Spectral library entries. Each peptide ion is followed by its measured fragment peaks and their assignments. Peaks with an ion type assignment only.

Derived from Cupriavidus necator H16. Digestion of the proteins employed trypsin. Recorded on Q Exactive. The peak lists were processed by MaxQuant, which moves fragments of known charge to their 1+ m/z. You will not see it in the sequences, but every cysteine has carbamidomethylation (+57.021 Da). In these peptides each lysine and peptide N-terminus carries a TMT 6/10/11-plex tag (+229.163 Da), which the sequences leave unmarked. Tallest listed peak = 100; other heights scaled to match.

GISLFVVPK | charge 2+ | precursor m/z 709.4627
120.082 = 20 <imm F>
197.130 = 3 <internal-VP>
201.125 = 5 <internal-IS>
230.171 = 54 <cleaved tag>
259.197 = 3 <a1>
287.194 = 14 <b1>
348.194 = 3 <internal-SLF>
372.283 = 12 <a2>
376.278 = 27 <y1>
400.278 = 10 <b2>
473.331 = 90 <y2>
487.309 = 16 <b3>
572.399 = 18 <y3>
582.383 = 4 <b4-H2O>
600.394 = 18 <b4>
671.468 = 5 <y4>
719.465 = 5 <a5>
747.463 = 31 <b5>
818.535 = 11 <y5>
846.531 = 34 <b6>
931.619 = 2 <y6>
945.599 = 25 <b7>
1417.923 = 100 <prec>
Confidence: firm

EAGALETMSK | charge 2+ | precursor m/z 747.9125
230.172 = 100 <cleaved tag>
331.220 = 17 <a1>
359.215 = 16 <b1>
376.278 = 12 <y1>
402.256 = 3 <a2>
430.253 = 8 <b2>
463.310 = 9 <y2>
487.275 = 8 <b3>
530.317 = 5 <a4>
558.312 = 12 <b4>
594.352 = 5 <y3>
671.396 = 8 <b5>
695.399 = 8 <y4>
800.439 = 10 <b6>
824.443 = 5 <y5>
901.486 = 6 <b7>
937.524 = 5 <y6>
1032.528 = 3 <b8>
1065.583 = 6 <y8>
1136.623 = 5 <y9>
Confidence: firm

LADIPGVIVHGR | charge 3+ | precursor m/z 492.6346
110.072 = 22 <imm H>
112.088 = 4 <imm R-NH3>
155.083 = 22 <internal-PG>
158.094 = 5 <y1-NH3>
175.120 = 19 <y1>
185.105 = 7 <y3²⁺>
195.089 = 4 <internal-HG>
230.172 = 42 <cleaved tag>
232.142 = 7 <y2>
237.136 = 5 <internal-VH>
254.152 = 8 <internal-PGV>
315.261 = 6 <a1>
343.256 = 14 <b1>
352.175 = 7 <y3-NH3>
369.202 = 16 <y3>
414.293 = 11 <b2>
468.271 = 26 <y4>
529.321 = 100 <b3>
581.354 = 26 <y5>
614.411 = 4 <a4>
642.404 = 27 <b4>
680.421 = 7 <y6>
737.444 = 21 <y7>
796.480 = 18 <b6>
834.498 = 17 <y8>
Confidence: firm

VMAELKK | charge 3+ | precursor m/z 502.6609
102.056 = 2 <imm E>
104.054 = 2 <imm M>
230.172 = 34 <cleaved tag>
301.245 = 6 <a1>
329.240 = 9 <b1>
376.278 = 13 <y1>
460.281 = 3 <b2>
531.319 = 2 <b3>
660.362 = 4 <b4>
773.445 = 1 <b5>
846.622 = 4 <y3>
975.668 = 2 <y4>
1046.701 = 5 <y5>
1130.707 = 2 <b6>
1177.741 = 13 <y6>
1505.975 = 100 <prec>
Confidence: firm

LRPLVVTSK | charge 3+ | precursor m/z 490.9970
112.088 = 15 <imm R-NH3>
230.172 = 100 <cleaved tag>
315.261 = 7 <a1>
343.256 = 14 <b1>
376.278 = 62 <y1>
463.310 = 55 <y2>
499.359 = 15 <b2>
564.358 = 85 <y3>
579.385 = 31 <b3-NH3>
645.416 = 10 <y4-H2O>
663.426 = 51 <y4>
681.501 = 32 <a4>
692.468 = 60 <b4-NH3>
709.496 = 23 <b4>
762.495 = 11 <y5>
780.570 = 66 <a5>
791.537 = 28 <b5-NH3>
808.565 = 34 <b5>
879.638 = 40 <a6>
907.631 = 23 <b6>
972.631 = 12 <y7>
990.671 = 7 <b7-H2O>
1008.681 = 14 <b7>
1067.719 = 9 <a8>
1095.717 = 12 <b8>
Confidence: firm